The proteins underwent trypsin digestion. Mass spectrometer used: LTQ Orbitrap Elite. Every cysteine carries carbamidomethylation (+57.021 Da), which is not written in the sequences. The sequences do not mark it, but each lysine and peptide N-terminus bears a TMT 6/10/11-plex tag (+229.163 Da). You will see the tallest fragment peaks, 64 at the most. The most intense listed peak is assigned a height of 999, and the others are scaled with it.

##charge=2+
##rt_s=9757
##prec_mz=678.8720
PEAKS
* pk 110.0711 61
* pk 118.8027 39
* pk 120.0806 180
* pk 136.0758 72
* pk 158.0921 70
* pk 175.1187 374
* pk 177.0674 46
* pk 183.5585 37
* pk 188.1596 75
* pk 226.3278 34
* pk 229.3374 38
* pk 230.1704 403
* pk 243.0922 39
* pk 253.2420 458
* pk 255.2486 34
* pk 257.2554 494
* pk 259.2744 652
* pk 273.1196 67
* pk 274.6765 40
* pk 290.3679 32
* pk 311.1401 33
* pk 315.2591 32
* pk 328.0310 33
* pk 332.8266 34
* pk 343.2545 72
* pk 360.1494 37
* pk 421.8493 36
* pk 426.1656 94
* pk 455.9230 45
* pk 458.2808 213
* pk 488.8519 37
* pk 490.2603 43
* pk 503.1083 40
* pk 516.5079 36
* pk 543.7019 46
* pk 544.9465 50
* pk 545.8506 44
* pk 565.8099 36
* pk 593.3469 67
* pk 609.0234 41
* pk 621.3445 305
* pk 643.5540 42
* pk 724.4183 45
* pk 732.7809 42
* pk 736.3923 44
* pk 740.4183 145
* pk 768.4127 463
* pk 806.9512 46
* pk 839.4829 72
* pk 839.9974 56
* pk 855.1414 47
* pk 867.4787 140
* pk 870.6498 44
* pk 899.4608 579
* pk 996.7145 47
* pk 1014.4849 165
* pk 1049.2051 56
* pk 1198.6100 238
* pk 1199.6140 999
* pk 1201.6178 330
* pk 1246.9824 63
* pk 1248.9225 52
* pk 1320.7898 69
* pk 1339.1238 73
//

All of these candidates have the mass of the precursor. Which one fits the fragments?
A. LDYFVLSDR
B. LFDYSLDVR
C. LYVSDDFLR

LDYFVLSDR (A). The b and y ion matches total 10 for A, 4 for B and 3 for C.

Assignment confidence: very strong, 99%
Assigned peaks: 899.4608 y7; 768.4127 b4; 230.1704 whole tag; 175.1187 y1; 621.3445 b3; 458.2808 b2; 120.0806 imm. F; 1014.4849 y8; 740.4183 a4; 867.4787 b5; 426.1656 internal DYF; 839.4829 a5; 343.2545 b1; 136.0758 imm. Y; 158.0921 y1-NH3; 593.3469 a3; 273.1196 y2-NH3; 736.3923 y6; 490.2603 y4; 360.1494 y3-NH3; 315.2591 a1